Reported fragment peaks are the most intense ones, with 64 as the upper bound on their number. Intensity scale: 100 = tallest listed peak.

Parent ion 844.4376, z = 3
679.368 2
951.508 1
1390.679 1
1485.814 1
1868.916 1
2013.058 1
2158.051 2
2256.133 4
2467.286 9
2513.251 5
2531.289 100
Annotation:
679.368 y12++
1485.814 y13
2013.058 y18
2256.133 y20
1868.916 b16
2158.051 b19
1390.679 b12-H2O
2531.289 precursor
Plausible peptides: {"KM(ox)NELGEEVKPHFEAIFAAVQK": "highly likely, 90%"}
Molecular formula: C114H179N29O34S
Calculated monoisotopic mass: 2530.2890 Da
Matched intensity: 88%
Backbone bonds with an ion: 6 of 21
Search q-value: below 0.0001

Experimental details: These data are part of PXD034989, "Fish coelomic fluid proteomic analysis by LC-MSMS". Enzyme used for proteolysis: trypsin. Tandem mass spectra were obtained on timsTOF Pro.